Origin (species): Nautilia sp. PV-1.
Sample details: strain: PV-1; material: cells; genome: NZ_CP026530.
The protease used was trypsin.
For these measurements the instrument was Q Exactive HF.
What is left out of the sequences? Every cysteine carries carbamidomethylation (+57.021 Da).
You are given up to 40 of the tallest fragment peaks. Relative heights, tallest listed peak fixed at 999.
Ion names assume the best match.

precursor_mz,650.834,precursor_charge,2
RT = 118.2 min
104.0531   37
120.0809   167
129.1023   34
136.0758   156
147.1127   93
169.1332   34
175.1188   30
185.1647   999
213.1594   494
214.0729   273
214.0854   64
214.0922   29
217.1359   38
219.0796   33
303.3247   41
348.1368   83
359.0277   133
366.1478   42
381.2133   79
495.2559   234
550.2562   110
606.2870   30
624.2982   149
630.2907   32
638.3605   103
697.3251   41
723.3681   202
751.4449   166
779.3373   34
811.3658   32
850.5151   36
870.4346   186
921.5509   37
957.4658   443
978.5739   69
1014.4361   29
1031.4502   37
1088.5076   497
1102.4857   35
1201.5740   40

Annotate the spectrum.
104.0531 (imm(M)); 120.0809 (imm(F)); 129.1023 (y1-H2O); 136.0758 (imm(Y)); 147.1127 (y1); 185.1647 (a2); 213.1594 (b2); 219.0796 (internal MS); 348.1368 (internal MSF-H2O); 366.1478 (internal MSF); 381.2133 (y3); 495.2559 (y4); 606.2870 (y5-H2O); 624.2982 (y5); 723.3681 (y6); 870.4346 (y7); 957.4658 (y8); 1088.5076 (y9)

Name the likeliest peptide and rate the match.
1. VIMSFVENAYK (0.99)
Looks chimeric with: VRPGDIIVAGYNFGSGSSR [z=3] - 175.1188 (y1); 550.2562 (y6); 638.3605 (b6); 697.3251 (y7); 751.4449 (b7); 811.3658 (y8); 850.5151 (b8); 921.5509 (b9); 978.5739 (b10); 1031.4502 (y10); 1102.4857 (y11)